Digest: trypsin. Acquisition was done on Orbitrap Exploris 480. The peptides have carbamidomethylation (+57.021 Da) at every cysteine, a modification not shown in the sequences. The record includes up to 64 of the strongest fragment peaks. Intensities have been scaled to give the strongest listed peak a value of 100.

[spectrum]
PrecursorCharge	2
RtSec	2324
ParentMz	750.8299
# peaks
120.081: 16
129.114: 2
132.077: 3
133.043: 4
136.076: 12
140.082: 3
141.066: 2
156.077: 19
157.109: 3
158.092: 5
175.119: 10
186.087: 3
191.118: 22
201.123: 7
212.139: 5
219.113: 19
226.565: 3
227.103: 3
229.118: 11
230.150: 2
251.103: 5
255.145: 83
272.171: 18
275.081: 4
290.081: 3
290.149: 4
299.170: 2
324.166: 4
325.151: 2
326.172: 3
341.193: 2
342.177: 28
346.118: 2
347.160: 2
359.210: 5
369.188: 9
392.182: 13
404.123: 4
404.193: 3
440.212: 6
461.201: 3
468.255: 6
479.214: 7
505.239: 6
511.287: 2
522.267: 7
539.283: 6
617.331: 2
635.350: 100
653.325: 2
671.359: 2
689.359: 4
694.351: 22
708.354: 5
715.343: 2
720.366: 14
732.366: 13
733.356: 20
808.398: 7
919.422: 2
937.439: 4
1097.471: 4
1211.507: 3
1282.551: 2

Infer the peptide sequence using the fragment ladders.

In neutral form, the 2+ precursor at m/z 750.8299 has a mass of 1499.645 Da.

y ladder (C-terminus first), start = water + proton (19.018):
y1 156.077: +137.059 = H
y2 255.145: +99.068 = V
y3 369.188: +114.043 = N
y4 468.255: +99.067 = V
y6 694.351: +226.096 = a gap (could be E + P, in either order)
y7 808.398: +114.047 = N
y8 937.439: +129.041 = E
y9 1097.471: +160.032 = C(+57.02)
y10 1211.507: +114.036 = N
y11 1282.551: +71.044 = A
How far from the last y ion to MH+? 218.10 = a gap (could be A + F, in either order)

The b-ion series, read from the N-terminus, with a start of 1.007 (one proton):
b2 219.113: +218.106 = a gap (could be A + F, in either order)
b3 290.149: +71.036 = A
b4 404.193: +114.044 = N

Reading, N- to C-terminus: [gap 218.106]ANCEN[gap 226.096]VNVH (unresolved stretches are given as masses).

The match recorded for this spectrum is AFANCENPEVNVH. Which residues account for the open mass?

AF accounts for the 218.106 gap (calc. 218.106).
PE accounts for the 226.096 gap (calc. 226.095).
Its calculated mass is 1499.646 Da, and the precursor gives 1499.645.

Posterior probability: 99%
Interpreted peaks:
120.081 → imm(F)
133.043 → imm(C(cam))
156.077 → y1
191.118 → a2
219.113 → b2
255.145 → y2
290.149 → b3
326.172 → internal PEV
346.118 → internal ANC
369.188 → y3
404.123 → internal NCE
404.193 → b4
440.212 → internal NPEV
468.255 → y4
539.283 → internal PEVNV
694.351 → y6
808.398 → y7
919.422 → y8-H2O
937.439 → y8
1097.471 → y9
1211.507 → y10
1282.551 → y11